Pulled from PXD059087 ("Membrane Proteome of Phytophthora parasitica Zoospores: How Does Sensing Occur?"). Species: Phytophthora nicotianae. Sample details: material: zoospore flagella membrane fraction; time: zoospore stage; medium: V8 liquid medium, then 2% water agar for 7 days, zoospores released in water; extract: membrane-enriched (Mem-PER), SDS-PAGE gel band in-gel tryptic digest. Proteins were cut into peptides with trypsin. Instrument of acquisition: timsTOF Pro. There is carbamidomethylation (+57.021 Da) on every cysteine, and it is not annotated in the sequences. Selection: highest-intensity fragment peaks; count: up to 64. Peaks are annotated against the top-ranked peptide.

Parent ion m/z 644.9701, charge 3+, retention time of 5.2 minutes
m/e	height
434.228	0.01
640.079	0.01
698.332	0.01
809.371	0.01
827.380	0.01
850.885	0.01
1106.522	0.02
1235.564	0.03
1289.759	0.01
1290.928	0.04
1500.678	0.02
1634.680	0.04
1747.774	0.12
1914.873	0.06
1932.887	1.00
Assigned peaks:
m/z 434.228: y4
m/z 698.332: y6 +YT
m/z 827.380: y7 +E
m/z 1634.680: y13
m/z 1747.774: y14 +I
m/z 1106.522: b9
m/z 1235.564: b10 +E
m/z 809.371: y7-18
m/z 1932.887: p
Peptide: GKIDREEDYEYTAESK
Confidence in the match: good, 90%
Close rivals: none
Chemical formula: C82H125N21O33; Monoisotopic mass: 1931.8749 Da; Mass error: +7.0 ppm; Backbone bonds with an ion: 5 of 15; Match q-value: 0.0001; Neutral mass: 1931.888 Da; Order taken from the database: G1-K2, D4-Y9, Y11-T12, A13-K16